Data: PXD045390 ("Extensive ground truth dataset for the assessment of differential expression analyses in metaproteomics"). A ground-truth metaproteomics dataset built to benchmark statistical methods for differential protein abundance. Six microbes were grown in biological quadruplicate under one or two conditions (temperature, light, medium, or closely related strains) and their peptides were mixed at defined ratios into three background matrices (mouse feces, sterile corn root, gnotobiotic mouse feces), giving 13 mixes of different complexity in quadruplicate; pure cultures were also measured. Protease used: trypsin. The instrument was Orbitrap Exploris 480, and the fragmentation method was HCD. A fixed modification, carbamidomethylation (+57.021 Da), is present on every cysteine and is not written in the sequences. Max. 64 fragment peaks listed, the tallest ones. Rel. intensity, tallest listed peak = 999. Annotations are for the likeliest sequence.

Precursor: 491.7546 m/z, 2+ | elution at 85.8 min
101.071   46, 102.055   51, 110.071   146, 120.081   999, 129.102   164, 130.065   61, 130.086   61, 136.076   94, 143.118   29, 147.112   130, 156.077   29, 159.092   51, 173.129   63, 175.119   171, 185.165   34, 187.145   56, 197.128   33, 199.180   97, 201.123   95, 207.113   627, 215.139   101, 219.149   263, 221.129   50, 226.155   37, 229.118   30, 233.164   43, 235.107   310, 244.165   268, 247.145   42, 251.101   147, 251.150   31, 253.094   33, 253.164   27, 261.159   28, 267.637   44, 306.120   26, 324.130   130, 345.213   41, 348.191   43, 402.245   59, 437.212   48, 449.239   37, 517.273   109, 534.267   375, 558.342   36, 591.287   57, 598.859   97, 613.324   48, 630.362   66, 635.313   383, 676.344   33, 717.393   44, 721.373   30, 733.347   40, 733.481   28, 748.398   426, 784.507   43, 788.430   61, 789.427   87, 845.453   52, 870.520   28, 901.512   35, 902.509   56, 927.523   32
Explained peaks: {"y1": 175.119, "y3": 437.212, "y4": 534.267, "y4++": 267.637, "y5": 635.313, "y6": 748.398, "b2": 235.107, "b3": 348.191, "b4": 449.239, "a2": 207.113, "internal IT-CO": 187.145, "internal IT-H2O": 197.128, "internal IT": 215.139, "internal FI-CO": 233.164, "internal FI": 261.159, "immonium F": 120.081}
Top candidate: SFITPFDR (high)
PTMs: none
Elemental formula: C46H67N11O13
Calculated mass: 981.4920 Da
Mass error: +2.7 ppm
Share of listed intensity explained: 53%
Backbone bonds with an ion: 5 of 7
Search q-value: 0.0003
Measured neutral mass: 981.495 Da
Stretches of unproven order: S1-F2, F6-D7
Likely also present: FVADHLASVWTPK [z=3] - y1 147.112, y2 244.165, b2 247.145, y3 345.213, y5 630.362, y6 717.393, y7 788.430, y8 901.512